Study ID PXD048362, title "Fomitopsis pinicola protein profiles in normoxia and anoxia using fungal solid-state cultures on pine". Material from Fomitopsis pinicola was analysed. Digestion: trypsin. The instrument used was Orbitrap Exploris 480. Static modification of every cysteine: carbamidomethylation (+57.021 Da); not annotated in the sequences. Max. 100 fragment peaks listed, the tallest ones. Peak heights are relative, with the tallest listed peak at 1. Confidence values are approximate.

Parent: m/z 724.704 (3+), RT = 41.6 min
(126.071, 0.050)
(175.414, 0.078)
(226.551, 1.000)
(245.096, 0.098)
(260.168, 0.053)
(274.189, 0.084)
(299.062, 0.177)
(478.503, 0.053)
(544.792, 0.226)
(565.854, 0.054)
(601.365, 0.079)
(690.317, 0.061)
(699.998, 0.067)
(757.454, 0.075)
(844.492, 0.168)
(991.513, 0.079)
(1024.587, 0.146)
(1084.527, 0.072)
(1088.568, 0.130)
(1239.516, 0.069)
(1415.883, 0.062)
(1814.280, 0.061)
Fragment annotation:
m/z 274.189: y2 +VR
m/z 601.365: y5 +VVE
m/z 757.454: y7 +GV
m/z 844.492: y8 +S
m/z 991.513: y9 +M[Oxidation]
m/z 1088.568: y10 +P
m/z 544.792: y10++
m/z 1084.527: b12
Candidate: EKATADPGSVGAPM[Oxidation]SGVVVEVR
Match confidence: good, 90%
PTMs: oxidation on M14
Intensity explained: 31%
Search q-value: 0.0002
From protein: Pyruvate carboxylase (FOMPIDRAFT_1023509, S8FHS0)
Location: 1124-1145
Precursor neutral mass: 2171.090 Da